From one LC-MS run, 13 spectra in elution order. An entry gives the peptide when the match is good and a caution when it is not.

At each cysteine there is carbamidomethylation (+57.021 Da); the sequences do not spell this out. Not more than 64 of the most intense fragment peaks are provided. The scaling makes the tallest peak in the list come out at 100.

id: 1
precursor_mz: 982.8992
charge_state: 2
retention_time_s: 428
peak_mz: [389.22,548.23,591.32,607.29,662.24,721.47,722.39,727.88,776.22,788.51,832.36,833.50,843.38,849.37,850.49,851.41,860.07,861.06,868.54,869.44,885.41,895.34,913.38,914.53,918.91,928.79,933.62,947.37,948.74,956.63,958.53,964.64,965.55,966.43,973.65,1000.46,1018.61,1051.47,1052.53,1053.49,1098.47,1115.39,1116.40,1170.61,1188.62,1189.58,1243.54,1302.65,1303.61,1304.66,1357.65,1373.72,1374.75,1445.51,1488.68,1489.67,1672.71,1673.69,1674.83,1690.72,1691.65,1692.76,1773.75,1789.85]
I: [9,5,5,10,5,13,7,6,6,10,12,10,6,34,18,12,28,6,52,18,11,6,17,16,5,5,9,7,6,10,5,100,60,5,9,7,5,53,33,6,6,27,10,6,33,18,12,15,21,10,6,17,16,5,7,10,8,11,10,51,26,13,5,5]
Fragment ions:
ion	m/z
y5	607.29
y6 +N	721.47
y7 +Q	849.37
y8 +D	964.64
y9 +S	1051.47
y10 +H	1188.62
y11 +N	1302.65
y12 +A	1373.72
y15^2 +CSD	868.54
b5	591.32
b6 +A	662.24
b8 +NH	913.38
b9 +S	1000.46
b10 +D	1115.39
b11 +Q	1243.54
b12 +N	1357.65
b15 +MSD	1690.72
b16 +V	1789.85
y7-17	832.36
y10-18	1170.61
b10-17	1098.47
b15-18	1672.71
b15-17	1673.69
a8	885.41
b3 or y3	389.22
y14^2 or b14^2	788.51
p-18^2	973.65
y6 iso1	722.39
y7 iso1	850.49
y8 iso1	965.55
y9 iso1	1052.53
b10 iso1	1116.40
y10 iso1	1189.58
y12 iso1	1374.75
b15-17 iso1	1674.83
b15 iso1	1691.65
What it could be: {"VECSDANHSDQNMSDVR selected as M+1": "secure"}

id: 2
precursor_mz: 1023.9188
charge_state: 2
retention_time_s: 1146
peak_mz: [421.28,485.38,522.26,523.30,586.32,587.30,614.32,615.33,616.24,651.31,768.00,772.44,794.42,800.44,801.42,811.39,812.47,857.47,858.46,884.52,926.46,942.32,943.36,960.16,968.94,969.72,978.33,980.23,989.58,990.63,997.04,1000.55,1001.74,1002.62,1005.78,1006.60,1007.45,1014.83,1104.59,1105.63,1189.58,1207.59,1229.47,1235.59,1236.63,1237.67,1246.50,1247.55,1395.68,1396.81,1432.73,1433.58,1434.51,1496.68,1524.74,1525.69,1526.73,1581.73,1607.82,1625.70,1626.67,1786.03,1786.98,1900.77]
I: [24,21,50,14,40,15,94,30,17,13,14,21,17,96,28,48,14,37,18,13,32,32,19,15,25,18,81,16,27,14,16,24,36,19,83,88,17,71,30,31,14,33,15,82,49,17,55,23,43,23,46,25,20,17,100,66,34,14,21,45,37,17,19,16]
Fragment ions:
ion	m/z
y3 +CNK	421.28
y4 +T	522.26
y5 +E	651.31
y6 +C	811.39
y7 +M	942.32
y9 +CS	1189.58
y10 +G	1246.50
y11 +W	1432.73
b4	485.38
b5 +E	614.32
b6 +W	800.44
b7 +G	857.47
b9 +CS	1104.59
b10 +M	1235.59
b11 +C	1395.68
b12 +E	1524.74
b13 +T	1625.70
y6-17	794.42
y10-17	1229.47
b8-17	1000.55
a6	772.44
a12	1496.68
p-18^2	1014.83
y4 iso1	523.30
b5 iso1	615.33
b6 iso1	801.42
y6 iso1	812.47
b7 iso1	858.46
y7 iso1	943.36
b10 iso1	1236.63
y10 iso1	1247.55
b11 iso1	1396.81
y11 iso1	1433.58
b12 iso1	1525.69
b13 iso1	1626.67
What it could be: {"RTVQEWGCSMCETCNK selected as M+1": "secure"}

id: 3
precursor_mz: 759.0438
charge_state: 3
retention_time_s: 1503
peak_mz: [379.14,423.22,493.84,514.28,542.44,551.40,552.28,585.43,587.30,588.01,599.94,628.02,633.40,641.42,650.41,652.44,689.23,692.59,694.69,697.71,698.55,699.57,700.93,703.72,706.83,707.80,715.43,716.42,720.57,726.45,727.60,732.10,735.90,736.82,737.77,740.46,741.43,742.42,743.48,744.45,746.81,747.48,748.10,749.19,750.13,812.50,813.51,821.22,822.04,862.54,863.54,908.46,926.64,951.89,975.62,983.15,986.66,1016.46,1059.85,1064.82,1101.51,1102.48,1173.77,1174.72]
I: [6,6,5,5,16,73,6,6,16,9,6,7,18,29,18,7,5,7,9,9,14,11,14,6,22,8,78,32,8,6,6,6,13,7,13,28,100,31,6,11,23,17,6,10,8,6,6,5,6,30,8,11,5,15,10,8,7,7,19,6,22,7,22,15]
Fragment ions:
ion	m/z
y3 +LYK	423.22
y5 +PL	633.40
y7 +TQ	862.54
y8 +I	975.62
y10 +PT	1173.77
y10^2	587.30
y18^2	1059.85
b4	514.28
b8^2	493.84
b9 +D	1101.51
b9^2	551.40
b10^2 +P	599.94
b11^2 +T	650.41
b16^2	926.64
b17^2 +L	983.15
b18^2 +Y	1064.82
y6-17	744.45
b6-17	740.46
b11-18^2	641.42
b12^2 or y18^3	706.83
y7 iso1	863.54
b9 iso1	1102.48
y10 iso1	1174.72
What it could be: {"RYGHNENDDPTITQPLLYK selected as M+1": "secure"}

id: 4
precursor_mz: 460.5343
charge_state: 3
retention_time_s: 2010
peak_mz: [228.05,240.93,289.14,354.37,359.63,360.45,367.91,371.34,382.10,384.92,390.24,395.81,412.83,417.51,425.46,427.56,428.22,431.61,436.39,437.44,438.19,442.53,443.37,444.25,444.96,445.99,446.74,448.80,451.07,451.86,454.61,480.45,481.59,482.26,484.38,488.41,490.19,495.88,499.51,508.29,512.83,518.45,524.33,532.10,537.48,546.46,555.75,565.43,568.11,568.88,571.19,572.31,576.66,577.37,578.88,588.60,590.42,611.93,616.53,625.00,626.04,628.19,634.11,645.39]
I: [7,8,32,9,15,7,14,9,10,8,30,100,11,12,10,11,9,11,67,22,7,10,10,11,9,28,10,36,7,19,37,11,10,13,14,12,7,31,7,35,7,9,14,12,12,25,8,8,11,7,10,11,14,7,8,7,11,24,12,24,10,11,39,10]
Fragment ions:
ion	m/z
y3 +GGR	289.14
y4 +T	390.24
y6 +EA	590.42
y8^2 +FD(ca)	445.99
y10^2 +VY	576.66
y11^2 +N	634.11
b2 +IN	228.05
b4 +VY	490.19
b6^2 +FD(ca)	395.81
b8^2 +EA	495.88
b9^2 +T	546.46
p-18^3	454.61
What it could be: {"INVYFDEATGGR + a calcium ion in place of two protons (+37.947 Da) (site open)": "probable"}

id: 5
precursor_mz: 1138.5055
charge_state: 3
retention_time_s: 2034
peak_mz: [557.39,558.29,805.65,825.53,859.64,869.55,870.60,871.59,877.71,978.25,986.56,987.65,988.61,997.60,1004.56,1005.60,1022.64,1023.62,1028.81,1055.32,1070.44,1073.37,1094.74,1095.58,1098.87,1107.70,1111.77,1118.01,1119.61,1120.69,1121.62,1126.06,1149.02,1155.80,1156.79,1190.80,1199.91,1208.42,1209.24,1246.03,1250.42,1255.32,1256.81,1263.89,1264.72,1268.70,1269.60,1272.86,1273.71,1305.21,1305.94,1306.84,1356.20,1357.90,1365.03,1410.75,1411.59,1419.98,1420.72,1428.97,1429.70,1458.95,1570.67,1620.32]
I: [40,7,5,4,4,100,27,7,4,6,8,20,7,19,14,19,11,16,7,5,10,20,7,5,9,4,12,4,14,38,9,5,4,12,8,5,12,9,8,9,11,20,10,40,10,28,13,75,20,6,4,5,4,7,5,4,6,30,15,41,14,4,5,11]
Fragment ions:
ion	m/z
y4	557.39
y7 +PSQ	869.55
y8 +Q	997.60
y10 +GT	1155.80
y11 +T	1256.81
y12 +T	1357.90
y13 +T	1458.95
y19^2	1073.37
b11	1268.70
b17^2	978.25
b22^2	1208.42
b23^2 +Q	1272.86
b26^2 +PSQ	1428.97
b20-18^2	1120.69
b21-18^2	1149.02
b23-18^2	1263.89
y4 iso1	558.29
y7 iso1	870.60
y10 iso1	1156.79
b11 iso1	1269.60
What it could be: {"AYDAYSTHETEPETTEETTTGTQPSQPWVR selected as M+1": "probable"}

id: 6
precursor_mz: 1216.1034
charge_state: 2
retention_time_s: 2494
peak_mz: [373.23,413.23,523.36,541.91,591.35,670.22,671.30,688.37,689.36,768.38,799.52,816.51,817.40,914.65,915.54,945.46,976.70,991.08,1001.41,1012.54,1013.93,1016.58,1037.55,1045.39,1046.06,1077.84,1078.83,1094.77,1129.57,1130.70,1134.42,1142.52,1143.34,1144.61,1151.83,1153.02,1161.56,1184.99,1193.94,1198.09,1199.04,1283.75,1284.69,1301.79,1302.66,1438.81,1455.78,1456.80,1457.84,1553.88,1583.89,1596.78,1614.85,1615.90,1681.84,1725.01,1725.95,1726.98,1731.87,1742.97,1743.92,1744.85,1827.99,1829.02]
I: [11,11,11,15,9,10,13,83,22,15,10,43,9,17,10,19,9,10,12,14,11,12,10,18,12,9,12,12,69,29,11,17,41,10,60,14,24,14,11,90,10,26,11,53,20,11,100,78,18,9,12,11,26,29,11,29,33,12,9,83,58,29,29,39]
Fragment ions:
ion	m/z
y4	591.35
y5 +P	688.37
y6 +K	816.51
y7 +E	945.46
y8 +A	1016.58
y9 +L	1129.57
y12 +PND	1455.78
y13 +K	1583.89
y15 +PF	1827.99
y15^2	914.65
y18^2 +VCT	1094.77
b11	1301.79
b14 +LAE	1614.85
b15 +K	1742.97
b11-18	1283.75
b14-18	1596.78
b15-18	1725.01
y5 iso1	689.36
y6 iso1	817.40
y9 iso1	1130.70
b11 iso1	1302.66
y12 iso1	1456.80
b14 iso1	1615.90
b15-18 iso1	1725.95
b15 iso1	1743.92
y15 iso1	1829.02
What it could be: {"ELVCTPFKPNDLAEKPWEEK selected as M+1": "secure"}

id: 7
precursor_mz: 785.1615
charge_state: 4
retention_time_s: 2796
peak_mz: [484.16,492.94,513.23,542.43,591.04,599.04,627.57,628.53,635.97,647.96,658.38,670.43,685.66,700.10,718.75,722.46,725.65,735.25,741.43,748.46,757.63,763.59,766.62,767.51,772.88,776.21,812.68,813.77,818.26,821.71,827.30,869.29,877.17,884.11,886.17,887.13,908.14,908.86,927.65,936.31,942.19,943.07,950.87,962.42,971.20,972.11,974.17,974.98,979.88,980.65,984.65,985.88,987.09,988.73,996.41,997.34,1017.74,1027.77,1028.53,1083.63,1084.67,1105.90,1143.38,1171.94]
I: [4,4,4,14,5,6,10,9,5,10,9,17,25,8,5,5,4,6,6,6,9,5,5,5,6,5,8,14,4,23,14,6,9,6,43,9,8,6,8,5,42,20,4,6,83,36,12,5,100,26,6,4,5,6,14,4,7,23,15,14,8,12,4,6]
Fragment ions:
ion	m/z
y5	658.38
y14^2	886.17
y16^2 +GI	971.20
y19^2 +GVL	1105.90
y24^3	942.19
y25^3 +L	979.88
b8	927.65
b9 +G	984.65
b10 +V	1083.63
b12^2 +LG	627.57
b14^2 +IE	748.46
b15^2 +Q	812.68
b10^2 or y13-18^3	542.43
b10 iso1	1084.67
What it could be: {"SLLTRPCVGVLGIEQDERFN(deam)GHLEQIR": "probable"}

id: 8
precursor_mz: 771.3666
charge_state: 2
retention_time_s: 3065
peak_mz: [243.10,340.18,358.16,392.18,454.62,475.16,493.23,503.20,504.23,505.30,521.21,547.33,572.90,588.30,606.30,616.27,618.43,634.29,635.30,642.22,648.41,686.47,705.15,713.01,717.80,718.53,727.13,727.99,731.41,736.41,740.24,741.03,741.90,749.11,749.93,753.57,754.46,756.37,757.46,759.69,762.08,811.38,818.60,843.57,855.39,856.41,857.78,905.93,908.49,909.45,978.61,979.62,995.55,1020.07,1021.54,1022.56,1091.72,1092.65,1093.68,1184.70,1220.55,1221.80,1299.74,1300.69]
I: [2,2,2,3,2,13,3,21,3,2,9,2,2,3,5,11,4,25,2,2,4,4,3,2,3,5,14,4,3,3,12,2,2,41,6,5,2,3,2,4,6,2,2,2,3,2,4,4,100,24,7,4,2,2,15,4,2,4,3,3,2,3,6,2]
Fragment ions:
ion	m/z
y5	547.33
y6 +T	648.41
y7 +Y	811.38
y8 +P	908.49
y9 +L	1021.54
y10 +Y	1184.70
y11 +D	1299.74
b2 +EI	243.10
b3 +D	358.16
b4 +Y	521.21
b5 +L	634.29
b6 +P	731.41
b8 +YT	995.55
b3-18	340.18
b4-18	503.20
b5-18	616.27
b9-18	1092.65
a4	493.23
a5	606.30
b5 iso1	635.30
y8 iso1	909.45
y9 iso1	1022.56
b9-18 iso1	1093.68
y11 iso1	1300.69
What it could be: {"EIDYLPYTDLN(deam)GK": "probable"}

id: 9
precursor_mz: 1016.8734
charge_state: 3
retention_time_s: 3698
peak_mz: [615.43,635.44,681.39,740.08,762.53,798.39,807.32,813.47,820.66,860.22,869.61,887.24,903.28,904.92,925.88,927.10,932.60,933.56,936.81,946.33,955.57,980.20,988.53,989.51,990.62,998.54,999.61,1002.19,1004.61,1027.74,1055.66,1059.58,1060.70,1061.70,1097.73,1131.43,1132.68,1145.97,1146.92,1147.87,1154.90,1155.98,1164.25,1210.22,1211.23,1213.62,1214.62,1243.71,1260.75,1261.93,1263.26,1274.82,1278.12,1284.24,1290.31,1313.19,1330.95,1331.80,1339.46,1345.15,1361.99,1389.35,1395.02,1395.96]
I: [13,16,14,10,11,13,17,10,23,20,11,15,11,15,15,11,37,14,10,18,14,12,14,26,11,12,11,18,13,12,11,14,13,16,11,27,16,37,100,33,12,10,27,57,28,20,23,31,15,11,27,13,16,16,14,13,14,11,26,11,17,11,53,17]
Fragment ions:
ion	m/z
y5	635.44
y8 +PLS	932.60
y9 +K	1060.70
y11 +EA	1260.75
y16^2	903.28
y20^2	1145.97
y21^2 +K	1210.22
y22^2 +E	1274.82
y23^2 +E	1339.46
b11	1243.71
b25^2	1395.02
y19^2 or b10-17	1097.73
y8 iso1	933.56
y11 iso1	1261.93
What it could be: {"ATVVEEKPLFESPCVTEAKPLSFLDLK selected as M+1": "secure"}

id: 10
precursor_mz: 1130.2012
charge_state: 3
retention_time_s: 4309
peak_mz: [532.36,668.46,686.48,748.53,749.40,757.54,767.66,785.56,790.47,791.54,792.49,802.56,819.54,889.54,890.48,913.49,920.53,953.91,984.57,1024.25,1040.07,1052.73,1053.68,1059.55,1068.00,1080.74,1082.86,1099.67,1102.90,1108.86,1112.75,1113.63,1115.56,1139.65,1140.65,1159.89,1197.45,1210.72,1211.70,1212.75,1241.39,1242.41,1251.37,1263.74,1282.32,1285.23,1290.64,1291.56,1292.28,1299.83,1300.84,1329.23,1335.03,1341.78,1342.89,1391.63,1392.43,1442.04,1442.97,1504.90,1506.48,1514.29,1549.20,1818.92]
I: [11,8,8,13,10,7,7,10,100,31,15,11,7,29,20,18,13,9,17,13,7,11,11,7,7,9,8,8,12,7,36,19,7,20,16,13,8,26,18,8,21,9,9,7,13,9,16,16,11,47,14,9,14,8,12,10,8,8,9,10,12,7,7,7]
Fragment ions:
ion	m/z
y7	790.47
y8 +V	889.54
y9 +Y	1052.73
y10 +S	1139.65
y11 +A	1210.72
y12 +M	1341.78
y22^2	1197.45
y25^2 +STS	1335.03
y28^2 +DML	1514.29
b20^2	1024.25
b25^2	1299.83
y24-18^2	1282.32
b16-18^2	802.56
b25-18^2	1290.64
y26^2 or a14	1391.63
y7 iso1	791.54
y10 iso1	1140.65
y11 iso1	1211.70
What it could be: {"FGGVDMLSTSVGMHDSPVQTMASYVPQATFAR selected as M+1": "favoured", "FGGVDMLSTSVGMHDSPVQ(deam)TMASYVPQATFAR": "outside chance"}

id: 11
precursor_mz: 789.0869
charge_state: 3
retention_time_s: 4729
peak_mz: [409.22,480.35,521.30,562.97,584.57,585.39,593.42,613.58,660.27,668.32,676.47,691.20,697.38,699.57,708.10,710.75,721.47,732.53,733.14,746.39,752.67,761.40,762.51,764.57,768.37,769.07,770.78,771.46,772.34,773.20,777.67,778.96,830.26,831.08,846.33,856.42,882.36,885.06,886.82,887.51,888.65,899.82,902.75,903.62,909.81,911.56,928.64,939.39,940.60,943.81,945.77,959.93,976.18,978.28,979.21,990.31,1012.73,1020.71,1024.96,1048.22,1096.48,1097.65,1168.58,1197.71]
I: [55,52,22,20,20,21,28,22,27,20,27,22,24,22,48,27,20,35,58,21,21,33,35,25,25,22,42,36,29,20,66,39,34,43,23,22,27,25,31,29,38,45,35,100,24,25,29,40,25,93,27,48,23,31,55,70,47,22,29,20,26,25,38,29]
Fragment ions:
ion	m/z
y7	856.42
y13^2	761.40
y15^2 +LQ	882.36
y16^2 +N	939.39
y17^2 +F	1012.73
y18^2 +A	1048.22
b11^2	613.58
b7-18	697.38
b17-18^2	928.64
What it could be: {"APTAFNLQPWVAIVVHETSQR selected as M+1": "favoured", "QQCGVGGLTPAVYTNLLLAYAR": "outside chance"}

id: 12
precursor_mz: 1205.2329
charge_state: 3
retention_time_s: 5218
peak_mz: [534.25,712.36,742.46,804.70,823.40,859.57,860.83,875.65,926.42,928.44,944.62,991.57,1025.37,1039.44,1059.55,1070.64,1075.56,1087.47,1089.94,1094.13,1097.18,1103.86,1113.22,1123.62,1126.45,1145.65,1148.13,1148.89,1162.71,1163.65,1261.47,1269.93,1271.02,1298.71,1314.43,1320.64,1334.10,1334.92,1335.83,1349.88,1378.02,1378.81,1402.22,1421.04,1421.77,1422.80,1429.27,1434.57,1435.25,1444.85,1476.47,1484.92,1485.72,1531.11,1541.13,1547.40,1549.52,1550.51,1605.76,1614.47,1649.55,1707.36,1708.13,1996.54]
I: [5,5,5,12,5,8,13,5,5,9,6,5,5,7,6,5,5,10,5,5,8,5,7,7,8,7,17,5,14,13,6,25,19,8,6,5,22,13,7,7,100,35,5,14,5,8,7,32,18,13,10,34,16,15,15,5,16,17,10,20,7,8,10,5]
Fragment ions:
ion	m/z
y9	944.62
y10 +D	1059.55
y13 +TFD	1422.80
y15^2 +NA	804.70
y16^2 +I	860.83
y19^2 +VEE	1039.44
y20^2 +D	1097.18
y21^2 +M	1162.71
y23^2 +DV	1269.93
y24^2 +E	1334.10
y25^2 +S	1378.02
y26^2 +L	1434.57
y27^2 +T	1484.92
y28^2 +E	1549.52
y30^2 +AE	1649.55
b8	859.57
b10 +SE	1075.56
y9-18	926.42
b9-18	928.44
b20-18^2 or b20-17^2	1087.47
What it could be: {"VTDAEETLSEDVMDVEEINATFDDVGGLEDVKK selected as M+1": "probable"}

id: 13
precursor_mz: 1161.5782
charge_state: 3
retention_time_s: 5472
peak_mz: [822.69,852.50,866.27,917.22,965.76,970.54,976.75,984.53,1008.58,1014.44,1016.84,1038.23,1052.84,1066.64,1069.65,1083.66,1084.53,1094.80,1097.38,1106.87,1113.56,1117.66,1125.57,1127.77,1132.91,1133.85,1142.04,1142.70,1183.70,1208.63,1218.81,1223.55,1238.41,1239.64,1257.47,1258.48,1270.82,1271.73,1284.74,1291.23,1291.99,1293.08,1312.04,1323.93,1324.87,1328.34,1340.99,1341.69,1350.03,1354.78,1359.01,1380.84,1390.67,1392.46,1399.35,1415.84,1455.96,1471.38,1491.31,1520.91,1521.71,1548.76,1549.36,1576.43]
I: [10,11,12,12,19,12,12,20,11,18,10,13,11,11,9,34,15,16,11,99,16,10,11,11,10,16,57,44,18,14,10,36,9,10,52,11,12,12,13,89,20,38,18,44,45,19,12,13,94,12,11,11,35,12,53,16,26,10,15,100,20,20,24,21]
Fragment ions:
ion	m/z
y8	984.53
y9 +V	1083.66
y18^2	976.75
y20^2 +PY	1106.87
y21^2 +A	1142.04
y24^2 +AMV	1293.08
y25^2 +N	1350.03
y26^2 +V	1399.35
y27^2 +I	1455.96
y28^2 +A	1491.31
y29^2 +N(deam)	1548.76
b10	970.54
b13 +MVA	1271.73
b22^2	1113.56
b27^2	1380.84
y7-18	852.50
y11-18	1239.64
y11 or y23^2	1257.47
y9 iso1	1084.53
What it could be: {"SSLVN(deam)AIVNAMVAPYGHLQGTTSSVNFYNIADK": "uncertain", "SSLVNAIVN(deam)AMVAPYGHLQGTTSSVNFYNIADK": "outside chance", "SSLVNAIVNAMVAPYGHLQ(deam)GTTSSVNFYNIADK": "outside chance"}

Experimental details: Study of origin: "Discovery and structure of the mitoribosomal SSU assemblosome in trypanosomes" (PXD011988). The sample was prepared from Trypanosoma brucei brucei TREU927. Conditions of this sample: strain: TREU927; material: affinity-purified mitoribosomal small subunit assembly intermediate. The digesting enzyme was trypsin. Acquisition was done on LTQ Orbitrap Elite. Fragment masses are of low resolution, good to about 0.5 m/z.